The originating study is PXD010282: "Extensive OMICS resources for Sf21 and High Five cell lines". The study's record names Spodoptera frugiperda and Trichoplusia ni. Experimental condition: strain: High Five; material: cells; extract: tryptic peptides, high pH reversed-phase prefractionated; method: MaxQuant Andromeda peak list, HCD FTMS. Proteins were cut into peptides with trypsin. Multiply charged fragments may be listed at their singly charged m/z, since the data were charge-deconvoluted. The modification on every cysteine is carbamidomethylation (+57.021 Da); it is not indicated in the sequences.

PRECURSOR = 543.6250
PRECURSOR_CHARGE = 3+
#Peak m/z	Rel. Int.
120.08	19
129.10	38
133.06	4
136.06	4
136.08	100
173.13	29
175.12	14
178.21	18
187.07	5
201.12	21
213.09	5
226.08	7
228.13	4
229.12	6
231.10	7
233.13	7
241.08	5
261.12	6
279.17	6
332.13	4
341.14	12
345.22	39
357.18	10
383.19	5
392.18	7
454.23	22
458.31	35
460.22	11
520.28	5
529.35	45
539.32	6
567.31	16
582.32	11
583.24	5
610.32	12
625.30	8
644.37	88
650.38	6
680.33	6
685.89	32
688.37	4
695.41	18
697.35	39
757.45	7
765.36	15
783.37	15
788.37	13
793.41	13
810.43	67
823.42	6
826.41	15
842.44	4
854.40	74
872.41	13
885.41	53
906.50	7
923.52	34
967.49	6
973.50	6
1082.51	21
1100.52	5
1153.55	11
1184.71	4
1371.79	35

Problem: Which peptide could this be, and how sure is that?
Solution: EEADRLSALDALAVR - 99%

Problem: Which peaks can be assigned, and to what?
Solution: y1 (175.12) | y3 (345.22) | y4 (458.31) | y5 (529.35) | y6 (644.37) | y7 (757.45) | y11 (1184.71) | y12++ (650.38) | y13++ (685.89) | b8 (872.41) | b10 (1100.52) | b2-H2O (241.08) | b7-H2O (783.37) | b7-H2O++ (392.18) | b8-H2O (854.40) | b9-H2O (967.49) | b10-H2O (1082.51) | b11-H2O (1153.55) | a2 (231.10)

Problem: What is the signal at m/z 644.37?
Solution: Assignment for m/z 644.37: y6, i.e. the last 6 residues (DALAVR), charge 1+.

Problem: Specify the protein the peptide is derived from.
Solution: Spatacsin (LOC118266591, A0A9R0EHY5, Spodoptera frugiperda), residues 1394 to 1408 (shared; other genes: 2).

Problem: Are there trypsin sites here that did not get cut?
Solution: Yes, 1: after R5.